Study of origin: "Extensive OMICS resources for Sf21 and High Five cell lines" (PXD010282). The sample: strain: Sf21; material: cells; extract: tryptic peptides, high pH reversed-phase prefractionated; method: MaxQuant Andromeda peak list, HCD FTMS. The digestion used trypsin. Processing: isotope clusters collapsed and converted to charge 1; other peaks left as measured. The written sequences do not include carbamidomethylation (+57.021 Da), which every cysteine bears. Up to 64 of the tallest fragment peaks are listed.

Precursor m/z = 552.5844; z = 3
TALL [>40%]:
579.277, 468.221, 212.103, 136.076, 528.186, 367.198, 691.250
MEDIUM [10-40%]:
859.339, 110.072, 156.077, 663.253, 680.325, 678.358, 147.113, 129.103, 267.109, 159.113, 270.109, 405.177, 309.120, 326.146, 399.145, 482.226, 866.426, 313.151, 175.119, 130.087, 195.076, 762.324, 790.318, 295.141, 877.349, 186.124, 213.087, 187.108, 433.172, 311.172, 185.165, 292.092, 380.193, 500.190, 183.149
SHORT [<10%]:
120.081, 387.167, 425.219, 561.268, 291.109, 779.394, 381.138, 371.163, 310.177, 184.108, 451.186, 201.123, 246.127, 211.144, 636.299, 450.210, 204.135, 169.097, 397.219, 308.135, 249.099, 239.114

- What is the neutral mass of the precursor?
  The expression (m/z − 1.00728) × 3 evaluates to 1654.731 Da.

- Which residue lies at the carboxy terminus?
  It is lysine (K).

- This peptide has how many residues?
  The peptide has 14 residues.

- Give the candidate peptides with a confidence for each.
  CTHEYVSVTPDGYK 99%

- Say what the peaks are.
  579.277 (y5) | 136.076 (immonium Y) | 528.186 (b4) | 367.198 (y3) | 691.250 (b5) | 859.339 (b7-H2O) | 110.072 (immonium H) | 663.253 (a5) | 680.325 (y6) | 147.113 (y1) | 129.103 (y1-H2O) | 267.109 (int HE) | 159.113 (int VS-CO) | 270.109 (int PDG) | 399.145 (b3) | 482.226 (y4) | 866.426 (y8) | 130.087 (y1-NH3) | 762.324 (a6) | 790.318 (b6) | 877.349 (b7) | 213.087 (int PD) | 187.108 (int VS) | 433.172 (int PDGY) | 500.190 (a4) | 561.268 (y5-H2O) | 779.394 (y7) | 381.138 (b3-H2O) | 310.177 (y2) | 201.123 (int VT) | 169.097 (int VS-H2O) | 249.099 (int HE-H2O) | 239.114 (int TH)

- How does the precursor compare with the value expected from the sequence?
  The calculated m/z comes out at 552.5839, for an error of +1.0 ppm.

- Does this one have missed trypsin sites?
  None.

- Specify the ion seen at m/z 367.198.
  Peak at m/z 367.198, assigned y3: the last 3 residues (GYK), charge 1+.

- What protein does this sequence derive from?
  Transcription elongation factor SPT6 (LOC126911992, A0A9R0F0C7, Spodoptera frugiperda), residues 1480 to 1493; number of other genes with the same peptide: 2.